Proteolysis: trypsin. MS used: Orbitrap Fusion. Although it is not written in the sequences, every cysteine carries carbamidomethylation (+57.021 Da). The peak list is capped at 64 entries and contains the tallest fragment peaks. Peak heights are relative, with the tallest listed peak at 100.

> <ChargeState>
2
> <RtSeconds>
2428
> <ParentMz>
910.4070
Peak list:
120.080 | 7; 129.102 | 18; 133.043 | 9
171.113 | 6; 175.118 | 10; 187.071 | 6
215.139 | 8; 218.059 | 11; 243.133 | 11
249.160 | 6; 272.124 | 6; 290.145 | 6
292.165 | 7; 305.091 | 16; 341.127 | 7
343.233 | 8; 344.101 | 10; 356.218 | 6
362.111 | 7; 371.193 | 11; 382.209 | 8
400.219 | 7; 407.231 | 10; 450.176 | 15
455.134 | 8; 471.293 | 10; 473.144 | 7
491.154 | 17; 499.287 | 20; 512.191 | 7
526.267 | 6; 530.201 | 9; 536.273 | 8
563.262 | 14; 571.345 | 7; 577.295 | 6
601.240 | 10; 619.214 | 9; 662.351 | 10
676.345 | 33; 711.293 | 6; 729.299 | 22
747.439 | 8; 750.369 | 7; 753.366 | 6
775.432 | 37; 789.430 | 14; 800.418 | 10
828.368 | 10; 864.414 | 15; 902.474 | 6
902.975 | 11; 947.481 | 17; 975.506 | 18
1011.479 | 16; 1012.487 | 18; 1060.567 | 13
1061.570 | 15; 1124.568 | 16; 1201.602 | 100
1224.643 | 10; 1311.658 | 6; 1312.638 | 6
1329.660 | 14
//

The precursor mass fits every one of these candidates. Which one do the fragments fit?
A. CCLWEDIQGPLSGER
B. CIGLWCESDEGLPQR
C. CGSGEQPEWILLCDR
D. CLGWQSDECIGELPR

C, i.e. CGSGEQPEWILLCDR.

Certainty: 99%
Assigned peaks: 133.043 -> a1, 175.118 -> y1, 187.071 -> internal GE, 218.059 -> b2, 290.145 -> y2, 305.091 -> b3, 344.101 -> b4-H2O, 362.111 -> b4, 450.176 -> y3, 473.144 -> b5-H2O, 491.154 -> b5, 526.267 -> internal PEWI, 563.262 -> y4, 619.214 -> b6, 676.345 -> y5, 789.430 -> y6, 975.506 -> y7, 1201.602 -> y9, 1311.658 -> y10-H2O, 1312.638 -> y10-NH3, 1329.660 -> y10
Another precursor seems to contribute: LYKGDVVPTCGGGAQVIFNDVEM(+15.99)LK (3+), giving 407.231 -> y3, 536.273 -> y4, 577.295 -> b5, 750.369 -> y6, 775.432 -> b7, 864.414 -> y7, 1011.479 -> y8, 1124.568 -> y9